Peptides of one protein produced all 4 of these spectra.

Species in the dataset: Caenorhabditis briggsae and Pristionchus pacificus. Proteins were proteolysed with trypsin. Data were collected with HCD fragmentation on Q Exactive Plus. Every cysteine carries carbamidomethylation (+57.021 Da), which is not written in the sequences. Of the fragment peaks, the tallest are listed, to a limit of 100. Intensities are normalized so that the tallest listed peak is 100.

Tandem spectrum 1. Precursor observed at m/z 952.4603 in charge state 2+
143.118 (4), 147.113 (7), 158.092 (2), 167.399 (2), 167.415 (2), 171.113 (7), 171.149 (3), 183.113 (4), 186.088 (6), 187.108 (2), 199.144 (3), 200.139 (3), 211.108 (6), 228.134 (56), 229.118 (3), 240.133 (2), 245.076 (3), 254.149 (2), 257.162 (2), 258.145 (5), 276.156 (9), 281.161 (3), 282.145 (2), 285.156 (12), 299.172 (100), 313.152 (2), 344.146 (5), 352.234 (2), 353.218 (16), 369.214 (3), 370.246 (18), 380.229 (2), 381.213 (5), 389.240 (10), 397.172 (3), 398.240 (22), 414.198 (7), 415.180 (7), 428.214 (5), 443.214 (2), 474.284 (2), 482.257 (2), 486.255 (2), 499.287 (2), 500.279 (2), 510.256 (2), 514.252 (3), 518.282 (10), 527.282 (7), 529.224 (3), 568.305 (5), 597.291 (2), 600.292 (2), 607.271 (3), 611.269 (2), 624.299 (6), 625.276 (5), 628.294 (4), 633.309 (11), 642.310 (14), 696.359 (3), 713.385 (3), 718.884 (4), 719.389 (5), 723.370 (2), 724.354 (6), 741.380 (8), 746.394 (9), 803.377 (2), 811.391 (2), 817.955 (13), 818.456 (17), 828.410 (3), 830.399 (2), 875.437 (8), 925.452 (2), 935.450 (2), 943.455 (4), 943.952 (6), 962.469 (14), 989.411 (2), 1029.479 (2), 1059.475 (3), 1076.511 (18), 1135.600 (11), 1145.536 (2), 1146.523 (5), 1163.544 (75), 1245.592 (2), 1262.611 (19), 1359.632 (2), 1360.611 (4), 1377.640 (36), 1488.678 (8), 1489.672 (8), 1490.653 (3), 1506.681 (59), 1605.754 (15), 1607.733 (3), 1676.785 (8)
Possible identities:
- LNAVEDVSNSELDELEK, probability 0.98
Labelled peaks:
* 299.172 = b3
* 1163.544 = y10
* 1506.681 = y13
* 228.134 = b2
* 1377.640 = y12
* 398.240 = b4
* 1262.611 = y11
* 370.246 = a4
* 1076.511 = y9
* 1605.754 = y14
* 642.310 = b6
* 962.469 = y8
* 285.156 = int NAV
* 633.309 = y5
* 518.282 = y4
* 389.240 = y3
* 746.394 = y6
* 276.156 = y2
* 1489.672 = y13-18+i
* 875.437 = y7
* 1488.678 = y13-18
* 741.380 = b7
* 1676.785 = y15
* 147.113 = y1
* 171.113 = int AV
* 415.180 = int AVED
* 527.282 = b5
* 414.198 = int NAVE
* 186.088 = int NA
* 943.952 = precursor-17^2
* 211.108 = b2-17
* 624.299 = b6-18
* 724.354 = b7-17
* 381.213 = b4-17
* 1146.523 = y10-17
* 344.146 = int VED
* 258.145 = y2-18
* 143.118 = int AV-28
* 1360.611 = y12-17
* 943.455 = precursor-18^2
* 713.385 = a7
* 200.139 = a2
* 229.118 = int VE
* 281.161 = b3-18
* 828.410 = b8
* 245.076 = int ED
* 1059.475 = y9-17
* 1145.536 = y10-18
* 499.287 = a5
* 723.370 = b7-18
* 443.214 = int VEDV
* 282.145 = b3-17
* 158.092 = int NA-28
* 1245.592 = y11-17
* 510.256 = b5-17
* 811.391 = b8-17
* 380.229 = b4-18
* 1359.632 = y12-18
* 187.108 = int VS
* 803.377 = y14^2
* 1029.479 = b10

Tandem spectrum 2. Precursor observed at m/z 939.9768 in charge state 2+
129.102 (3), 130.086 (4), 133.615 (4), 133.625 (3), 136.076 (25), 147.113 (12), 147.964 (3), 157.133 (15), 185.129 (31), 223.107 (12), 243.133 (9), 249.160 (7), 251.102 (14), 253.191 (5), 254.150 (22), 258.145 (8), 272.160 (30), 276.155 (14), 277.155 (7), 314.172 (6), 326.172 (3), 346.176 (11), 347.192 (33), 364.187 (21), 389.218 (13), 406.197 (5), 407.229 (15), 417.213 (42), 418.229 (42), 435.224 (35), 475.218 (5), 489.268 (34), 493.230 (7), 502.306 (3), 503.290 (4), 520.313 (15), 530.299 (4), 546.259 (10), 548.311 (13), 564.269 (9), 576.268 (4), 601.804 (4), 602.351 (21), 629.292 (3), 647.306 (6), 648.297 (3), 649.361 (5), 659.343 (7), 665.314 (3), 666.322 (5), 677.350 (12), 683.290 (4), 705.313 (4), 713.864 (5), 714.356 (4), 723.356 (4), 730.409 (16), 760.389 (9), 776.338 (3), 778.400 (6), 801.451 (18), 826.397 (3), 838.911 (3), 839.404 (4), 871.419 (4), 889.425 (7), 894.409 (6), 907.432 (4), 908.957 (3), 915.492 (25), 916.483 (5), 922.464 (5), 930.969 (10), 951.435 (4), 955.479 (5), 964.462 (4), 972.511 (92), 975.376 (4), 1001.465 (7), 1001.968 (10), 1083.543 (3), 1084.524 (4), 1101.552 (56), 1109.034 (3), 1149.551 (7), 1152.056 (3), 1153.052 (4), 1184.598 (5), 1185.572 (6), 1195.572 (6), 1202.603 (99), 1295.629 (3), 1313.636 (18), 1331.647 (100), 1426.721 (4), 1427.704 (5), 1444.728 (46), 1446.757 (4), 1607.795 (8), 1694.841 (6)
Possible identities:
- ALSYLETEGNAQLAAAEK, probability 0.99
Labelled peaks:
* 1331.647 = y13
* 1202.603 = y12
* 972.511 = y10
* 1101.552 = y11
* 1444.728 = y14
* 418.229 = y4
* 417.213 = b4-18
* 435.224 = b4
* 489.268 = y5
* 347.192 = y3
* 185.129 = b2
* 272.160 = b3
* 136.076 = imm(Y)
* 915.492 = y9
* 254.150 = b3-18
* 364.187 = int LSY
* 602.351 = y6
* 801.451 = y8
* 1313.636 = y13-18
* 730.409 = y7
* 520.313 = a5
* 407.229 = a4
* 157.133 = a2
* 251.102 = int SY
* 276.155 = y2
* 548.311 = b5
* 677.350 = b6
* 223.107 = int SY-28
* 147.113 = y1
* 346.176 = int LSY-18
* 930.969 = precursor-18^2
* 760.389 = b7-18
* 243.133 = int LE
* 258.145 = y2-18
* 1607.795 = y15
* 493.230 = int SYLE
* 277.155 = int YL
* 889.425 = b8-18
* 1149.551 = b11
* 249.160 = int YL-28
* 659.343 = b6-18
* 1185.572 = y12-17
* 778.400 = b7
* 1427.704 = y14-17
* 1184.598 = y12-18
* 406.197 = int YLE
* 666.322 = y13^2
* 713.864 = y14-18^2
* 955.479 = y10-17
* 530.299 = b5-18
* 839.404 = y16-17^2
* 964.462 = b9
* 130.086 = y1-17
* 1084.524 = y11-17
* 907.432 = b8
* 714.356 = y14-17^2
* 1426.721 = y14-18
* 601.804 = y12^2
* 129.102 = y1-18
* 1083.543 = y11-18
* 838.911 = y16-18^2

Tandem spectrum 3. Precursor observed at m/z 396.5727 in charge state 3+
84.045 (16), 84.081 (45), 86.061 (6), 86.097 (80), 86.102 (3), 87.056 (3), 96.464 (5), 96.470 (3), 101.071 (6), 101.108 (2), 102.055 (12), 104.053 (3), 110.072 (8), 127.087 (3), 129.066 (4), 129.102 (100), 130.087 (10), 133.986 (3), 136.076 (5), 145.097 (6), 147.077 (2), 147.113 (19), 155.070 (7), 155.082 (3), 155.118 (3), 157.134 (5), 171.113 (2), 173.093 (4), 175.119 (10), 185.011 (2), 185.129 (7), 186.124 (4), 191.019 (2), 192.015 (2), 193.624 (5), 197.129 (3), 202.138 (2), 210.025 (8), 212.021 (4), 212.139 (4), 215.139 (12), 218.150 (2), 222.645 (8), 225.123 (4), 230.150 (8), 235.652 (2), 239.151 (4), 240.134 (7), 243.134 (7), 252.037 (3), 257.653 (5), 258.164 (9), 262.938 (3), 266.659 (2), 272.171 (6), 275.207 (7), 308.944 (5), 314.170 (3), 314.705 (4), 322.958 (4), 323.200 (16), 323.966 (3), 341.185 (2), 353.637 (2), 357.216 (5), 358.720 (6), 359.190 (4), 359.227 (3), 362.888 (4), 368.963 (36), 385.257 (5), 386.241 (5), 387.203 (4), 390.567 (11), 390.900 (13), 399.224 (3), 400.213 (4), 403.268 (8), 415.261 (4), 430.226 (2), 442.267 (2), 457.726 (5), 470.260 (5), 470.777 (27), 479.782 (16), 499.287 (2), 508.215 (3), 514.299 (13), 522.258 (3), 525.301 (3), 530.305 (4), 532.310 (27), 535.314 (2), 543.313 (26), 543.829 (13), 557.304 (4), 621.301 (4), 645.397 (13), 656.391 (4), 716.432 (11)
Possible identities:
- TKELALEQKK, probability 0.99
Labelled peaks:
* 129.102 = y1-18
* 86.097 = imm(L/I)
* 84.081 = imm(K-17)
* 470.777 = y8-18^2
* 532.310 = y4
* 543.313 = b5
* 147.113 = y1
* 479.782 = y8^2
* 323.200 = y5^2
* 84.045 = imm(E-18)
* 645.397 = y5
* 390.900 = precursor-17^3
* 543.829 = y9^2
* 514.299 = y4-18
* 102.055 = imm(E)
* 215.139 = int EL-28
* 390.567 = precursor-18^3
* 716.432 = y6
* 130.087 = y1-17
* 403.268 = y3
* 230.150 = b2
* 243.134 = int EL
* 275.207 = y2
* 185.129 = int LA
* 358.720 = y6^2
* 101.071 = imm(Q)
* 257.653 = y4-18^2
* 386.241 = y3-17
* 193.624 = y3-17^2
* 157.134 = int LA-28
* 385.257 = y3-18
* 359.190 = b3
* 415.261 = y7^2
* 362.888 = y9^3
* 212.139 = b2-18
* 225.123 = int EL-18
* 656.391 = b6
* 314.170 = int ELA
* 525.301 = b5-18
* 341.185 = b3-18
* 101.108 = imm(K)
* 535.314 = y9-17^2
* 499.287 = int LEQK
* 442.267 = int KELA
* 266.659 = y4^2
* 202.138 = y3^2

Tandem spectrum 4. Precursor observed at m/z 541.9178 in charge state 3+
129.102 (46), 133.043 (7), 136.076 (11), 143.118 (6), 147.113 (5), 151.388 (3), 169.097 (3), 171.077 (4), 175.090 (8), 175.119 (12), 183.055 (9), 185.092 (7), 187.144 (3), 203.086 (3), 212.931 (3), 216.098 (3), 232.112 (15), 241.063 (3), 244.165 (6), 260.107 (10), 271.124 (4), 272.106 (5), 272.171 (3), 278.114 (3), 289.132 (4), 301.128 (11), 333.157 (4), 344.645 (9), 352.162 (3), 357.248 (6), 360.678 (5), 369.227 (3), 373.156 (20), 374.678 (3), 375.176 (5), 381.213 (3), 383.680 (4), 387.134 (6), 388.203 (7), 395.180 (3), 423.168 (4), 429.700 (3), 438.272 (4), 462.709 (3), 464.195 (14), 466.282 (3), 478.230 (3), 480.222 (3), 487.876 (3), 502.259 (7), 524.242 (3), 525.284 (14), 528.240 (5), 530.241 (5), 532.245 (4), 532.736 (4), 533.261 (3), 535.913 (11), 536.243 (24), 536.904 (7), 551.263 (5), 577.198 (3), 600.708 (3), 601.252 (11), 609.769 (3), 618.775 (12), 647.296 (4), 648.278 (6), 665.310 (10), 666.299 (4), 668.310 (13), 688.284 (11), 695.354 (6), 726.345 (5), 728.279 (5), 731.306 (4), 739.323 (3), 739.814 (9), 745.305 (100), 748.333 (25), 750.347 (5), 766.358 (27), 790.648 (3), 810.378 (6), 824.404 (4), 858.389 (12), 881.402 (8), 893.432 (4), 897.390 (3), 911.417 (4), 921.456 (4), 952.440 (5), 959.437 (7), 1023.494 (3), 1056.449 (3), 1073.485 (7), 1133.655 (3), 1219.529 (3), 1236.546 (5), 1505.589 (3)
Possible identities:
- KCVYNTIGSHCER, probability 0.99
Labelled peaks:
* 745.305 = y6
* 766.358 = b6
* 748.333 = y12^2
* 536.243 = precursor-17^3
* 373.156 = y6^2
* 232.112 = int CV-28
* 464.195 = y3
* 668.310 = y11^2
* 858.389 = y7
* 618.775 = y10^2
* 175.119 = y1
* 535.913 = precursor-18^3
* 136.076 = imm(Y)
* 301.128 = y4^2
* 688.284 = y5
* 601.252 = y4
* 260.107 = int CV
* 665.310 = b5
* 739.814 = y12-17^2
* 344.645 = y5^2
* 1073.485 = y9
* 133.043 = imm(C(cam))
* 388.203 = b3
* 959.437 = y8
* 648.278 = b5-17
* 1236.546 = y10
* 551.263 = b4
* 728.279 = y6-17
* 272.106 = b2-17
* 528.240 = y9-18^2
* 647.296 = b5-18
* 271.124 = b2-18
* 289.132 = b2
* 423.168 = int CVY
* 383.680 = b6^2
* 333.157 = b5^2
* 1219.529 = y10-17
* 609.769 = y10-18^2
* 739.323 = y12-18^2
* 1023.494 = b9
* 429.700 = y7^2
* 533.261 = b4-18
* 278.114 = int YN
* 1056.449 = y9-17
* 478.230 = int VYNT
* 480.222 = y8^2
* 216.098 = int NT
* 374.678 = b6-18^2

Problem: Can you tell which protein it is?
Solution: Lam-2 (WBGene00276112, A0A2A6CR85, Pristionchus pacificus).